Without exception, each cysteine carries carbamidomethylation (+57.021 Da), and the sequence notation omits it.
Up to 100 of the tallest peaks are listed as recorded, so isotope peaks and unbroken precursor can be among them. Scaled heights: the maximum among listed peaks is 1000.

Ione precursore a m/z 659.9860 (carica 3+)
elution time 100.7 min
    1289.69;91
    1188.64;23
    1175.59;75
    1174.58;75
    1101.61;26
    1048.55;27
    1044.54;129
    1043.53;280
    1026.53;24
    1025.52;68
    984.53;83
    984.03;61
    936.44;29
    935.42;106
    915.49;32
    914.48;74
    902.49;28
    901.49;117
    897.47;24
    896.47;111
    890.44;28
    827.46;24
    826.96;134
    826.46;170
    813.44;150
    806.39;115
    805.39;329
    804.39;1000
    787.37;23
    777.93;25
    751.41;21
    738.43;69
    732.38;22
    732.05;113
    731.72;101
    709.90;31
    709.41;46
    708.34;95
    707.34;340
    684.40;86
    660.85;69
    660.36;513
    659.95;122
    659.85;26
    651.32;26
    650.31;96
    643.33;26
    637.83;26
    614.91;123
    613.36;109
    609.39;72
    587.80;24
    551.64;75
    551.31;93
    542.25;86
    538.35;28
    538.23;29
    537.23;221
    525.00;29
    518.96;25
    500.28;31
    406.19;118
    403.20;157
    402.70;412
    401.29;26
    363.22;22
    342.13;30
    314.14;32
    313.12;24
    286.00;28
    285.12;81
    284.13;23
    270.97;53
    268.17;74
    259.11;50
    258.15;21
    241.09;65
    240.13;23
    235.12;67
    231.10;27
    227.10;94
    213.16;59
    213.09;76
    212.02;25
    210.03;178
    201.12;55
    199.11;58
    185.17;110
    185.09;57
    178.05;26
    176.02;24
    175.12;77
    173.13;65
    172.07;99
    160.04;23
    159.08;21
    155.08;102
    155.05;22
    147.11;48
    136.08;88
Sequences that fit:
1. KEIEIAETEMPGLMACR, 99%
Precursor error: -0.4 ppm
Explained intensity: 52%
Precursor neutral mass: 1976.936 Da
Order taken from the database: K1-E2, I3-E4, A15-C16
Fragment ions: 175.12 y1 +R; 406.19 y3 +AC; 537.23 y4 +M; 650.31 y5 +L; 707.34 y6 +G; 804.39 y7 +P; 402.70 y7 2+; 935.42 y8 +M; 258.15 b2 +KE; 500.28 b4 +IE; 613.36 b5 +I; 684.40 b6 +A; 813.44 b7 +E; 914.48 b8 +T; 1043.53 b9 +E; 1174.58 b10 +M; 587.80 b10 2+; 787.37 y7-NH3; 240.13 b2-H2O; 896.47 b8-H2O; 1025.52 b9-H2O; 155.08 internal-PG; 213.09 internal-ET-H2O; 231.10 internal-ET; 268.17 internal-PGL; 403.20 y7 2+ iso1; 538.23 y4 iso1; 651.32 y5 iso1; 708.34 y6 iso1; 805.39 y7 iso1; 897.47 b8-H2O iso1; 915.49 b8 iso1; 1044.54 b9 iso1; 1175.59 b10 iso1

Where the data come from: The protein sample was treated with trypsin for digestion. Acquired on Q Exactive.